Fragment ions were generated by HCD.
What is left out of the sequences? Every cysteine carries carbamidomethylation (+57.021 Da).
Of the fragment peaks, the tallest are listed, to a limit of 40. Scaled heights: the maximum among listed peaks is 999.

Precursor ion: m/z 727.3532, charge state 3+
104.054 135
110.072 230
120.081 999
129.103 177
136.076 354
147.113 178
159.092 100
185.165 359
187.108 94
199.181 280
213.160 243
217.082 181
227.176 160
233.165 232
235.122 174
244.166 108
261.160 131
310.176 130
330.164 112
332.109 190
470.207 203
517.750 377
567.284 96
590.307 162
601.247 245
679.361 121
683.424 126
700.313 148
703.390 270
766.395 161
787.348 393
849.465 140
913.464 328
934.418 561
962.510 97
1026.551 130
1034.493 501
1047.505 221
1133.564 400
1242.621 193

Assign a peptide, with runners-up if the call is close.
PHIQNISEDVIFSVMCYK
Probability correct: 99%

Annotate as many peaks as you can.
147.113 [y1], 310.176 [y2], 470.207 [y3], 601.247 [y4], 700.313 [y5], 787.348 [y6], 934.418 [y7], 1047.505 [y8], 235.122 [b2], 590.307 [b5], 703.390 [b6], 1034.493 [b9], 517.750 [b9++], 1133.564 [b10], 567.284 [b10++], 129.103 [y1-H2O], 185.165 [VI-CO internal], 187.108 [SV internal], 213.160 [VI internal], 217.082 [SE internal], 233.165 [IF-CO internal], 261.160 [IF internal], 330.164 [ISE internal], 332.109 [SED internal], 104.054 [immonium M], 110.072 [immonium H], 120.081 [immonium F], 136.076 [immonium Y]

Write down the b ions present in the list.
b2, b5, b6, b9 and b10.